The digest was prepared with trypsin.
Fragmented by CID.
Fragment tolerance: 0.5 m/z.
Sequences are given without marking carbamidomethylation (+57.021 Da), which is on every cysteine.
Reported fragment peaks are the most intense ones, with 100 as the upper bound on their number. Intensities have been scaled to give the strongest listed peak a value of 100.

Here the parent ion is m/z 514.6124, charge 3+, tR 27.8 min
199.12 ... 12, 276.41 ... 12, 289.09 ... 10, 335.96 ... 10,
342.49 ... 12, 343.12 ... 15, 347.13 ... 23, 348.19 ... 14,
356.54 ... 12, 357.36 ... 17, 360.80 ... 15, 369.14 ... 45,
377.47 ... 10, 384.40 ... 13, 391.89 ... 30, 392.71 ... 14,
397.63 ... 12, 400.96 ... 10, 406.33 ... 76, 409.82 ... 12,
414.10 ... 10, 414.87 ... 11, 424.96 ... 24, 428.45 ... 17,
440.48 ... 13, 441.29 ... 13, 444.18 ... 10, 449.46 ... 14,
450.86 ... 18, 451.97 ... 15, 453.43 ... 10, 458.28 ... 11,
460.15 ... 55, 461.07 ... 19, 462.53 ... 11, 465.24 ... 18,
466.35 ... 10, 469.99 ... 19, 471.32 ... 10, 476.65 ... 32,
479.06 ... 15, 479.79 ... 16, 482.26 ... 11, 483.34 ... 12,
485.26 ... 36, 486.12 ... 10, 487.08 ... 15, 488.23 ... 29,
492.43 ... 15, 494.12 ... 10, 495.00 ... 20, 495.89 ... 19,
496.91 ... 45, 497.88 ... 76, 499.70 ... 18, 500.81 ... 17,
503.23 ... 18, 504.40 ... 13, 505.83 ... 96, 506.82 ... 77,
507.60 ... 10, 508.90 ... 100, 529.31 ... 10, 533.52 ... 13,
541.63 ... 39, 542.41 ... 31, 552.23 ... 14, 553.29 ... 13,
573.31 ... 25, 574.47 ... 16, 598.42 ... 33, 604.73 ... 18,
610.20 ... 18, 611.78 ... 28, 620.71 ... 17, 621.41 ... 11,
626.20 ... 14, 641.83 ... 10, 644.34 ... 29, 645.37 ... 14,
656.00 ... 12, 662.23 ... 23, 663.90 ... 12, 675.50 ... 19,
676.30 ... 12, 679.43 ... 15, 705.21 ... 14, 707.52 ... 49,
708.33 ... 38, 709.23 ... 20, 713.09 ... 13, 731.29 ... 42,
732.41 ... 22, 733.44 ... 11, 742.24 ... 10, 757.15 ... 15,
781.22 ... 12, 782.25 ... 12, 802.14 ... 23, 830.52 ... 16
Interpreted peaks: y3 +TAR = 347.13 | y4 +L = 460.15 | y5 +L = 573.31 | y6 +A = 644.34 | y7 +S = 731.29 | y8 +V = 830.52 | y12^2 = 663.90 | y13^2 +S = 707.52 | b5 = 552.23 | b7^2 +CV = 406.33 | b9^2 +SA = 485.26 | b10^2 +L = 541.63 | b11^2 +L = 598.42 | parent-18^3 = 508.90 | y4 M+1 = 461.07 | y6 M+1 = 645.37 | y7 M+1 = 732.41
Ranking:
1. KSAQHCVSALLTAR (prob. 99%)
Monoisotopic mass: 1540.8144 Da | Precursor error: +0.6 ppm | Share of listed intensity explained: 28% | Backbone bonds with an ion: 9 of 13 | Residues the ladder does not order: A3-H5, T12-R14